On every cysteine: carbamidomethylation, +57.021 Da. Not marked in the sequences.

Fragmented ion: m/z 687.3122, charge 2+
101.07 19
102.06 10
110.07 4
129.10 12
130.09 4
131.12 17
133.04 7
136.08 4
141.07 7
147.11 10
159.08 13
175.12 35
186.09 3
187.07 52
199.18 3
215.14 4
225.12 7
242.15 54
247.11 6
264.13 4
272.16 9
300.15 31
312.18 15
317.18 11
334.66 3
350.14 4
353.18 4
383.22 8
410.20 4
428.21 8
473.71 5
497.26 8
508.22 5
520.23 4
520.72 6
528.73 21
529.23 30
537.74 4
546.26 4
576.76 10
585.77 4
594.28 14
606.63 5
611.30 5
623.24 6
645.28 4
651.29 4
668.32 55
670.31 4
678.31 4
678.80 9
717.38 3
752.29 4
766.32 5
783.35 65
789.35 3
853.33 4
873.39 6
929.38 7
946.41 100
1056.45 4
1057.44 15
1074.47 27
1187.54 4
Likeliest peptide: GELQYDGNNAHR [near certain]
Modifications: none | Chemical formula: C56H84N20O21 | Precursor mass error: -1.6 ppm | Bonds covered: 10 of 11 | Species: Giardia intestinalis | Neutral mass: 1372.610 Da | Order not fixed by the main ion series: G1-E2
Fragment annotation: y8 (946.41) | y7 (783.35) | y6 (668.32) | int. LQ (242.15) | b2 (187.07) | y1 (175.12) | b3 (300.15) | y9-NH3^2 (529.23) | y9 (1074.47) | y9-H2O^2 (528.73) | Q immonium (101.07) | y2 (312.18) | y9-NH3 (1057.44) | y10^2 (594.28) | a2 (159.08) | E immonium (102.06) | p-NH3^2 (678.80) | y3 (383.22) | b4 (428.21) | y4 (497.26) | y8-NH3 (929.38) | y5 (611.30) | y8^2 (473.71) | y7-NH3 (766.32) | H immonium (110.07) | y10-NH3^2 (585.77) | y10 (1187.54) | y9^2 (537.74) | b4-H2O (410.20) | Y immonium (136.08) | y6-NH3 (651.29) | y9-H2O (1056.45) | p-H2O^2 (678.31) | int. NA (186.09) | y6^2 (334.66)

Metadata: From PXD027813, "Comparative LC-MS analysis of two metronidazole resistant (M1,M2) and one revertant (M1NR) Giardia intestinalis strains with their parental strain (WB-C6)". Species sampled: Giardia lamblia ATCC 50803. Recorded for this sample: material: trophozoite cells; medium: TYI-S-33; strain: WB-C6; genotype: parental, metronidazole sensitive. Protease used: trypsin. Instrument used: Q Exactive Plus. Fragmentation used: HCD.